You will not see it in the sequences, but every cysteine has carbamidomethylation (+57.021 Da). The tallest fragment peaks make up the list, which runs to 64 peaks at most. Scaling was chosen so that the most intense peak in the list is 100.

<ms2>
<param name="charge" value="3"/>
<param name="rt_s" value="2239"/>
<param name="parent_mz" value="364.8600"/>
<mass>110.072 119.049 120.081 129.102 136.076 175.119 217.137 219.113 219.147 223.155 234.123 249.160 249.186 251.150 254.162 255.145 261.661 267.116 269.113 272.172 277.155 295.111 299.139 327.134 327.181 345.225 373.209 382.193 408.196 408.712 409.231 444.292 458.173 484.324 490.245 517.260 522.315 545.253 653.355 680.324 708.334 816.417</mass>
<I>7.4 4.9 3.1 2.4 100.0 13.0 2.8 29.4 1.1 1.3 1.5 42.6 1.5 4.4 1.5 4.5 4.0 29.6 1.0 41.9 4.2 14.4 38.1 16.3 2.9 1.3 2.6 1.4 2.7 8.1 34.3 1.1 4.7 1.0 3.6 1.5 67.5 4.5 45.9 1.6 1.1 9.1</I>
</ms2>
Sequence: LYYMLHPR (confidence 99%)
Modifications: none | Formula: C52H77N13O11S | Matched intensity: 90% | Bonds covered: 7 of 7 | Species: Homo sapiens | Precursor neutral mass: 1091.558 Da | Order taken from the database: none
What each peak is:
110.072 immonium H
136.076 immonium Y
175.119 y1+
223.155 int. LH-CO
249.160 a2+
251.150 int. LH
254.162 y2-H2O+
255.145 y2-NH3+
261.661 y4++
267.116 int. YM-CO
272.172 y2+
277.155 b2+
295.111 int. YM
299.139 int. YY-CO
327.134 int. YY
327.181 y5++
382.193 int. MLH
408.196 int. YML
408.712 y6++
409.231 y3+
458.173 int. YYM
490.245 y7++
522.315 y4+
545.253 int. YMLH
653.355 y5+
816.417 y6+

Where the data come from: Species sampled: Homo sapiens. The sample was digested using trypsin. For these spectra the fragmentation method was HCD.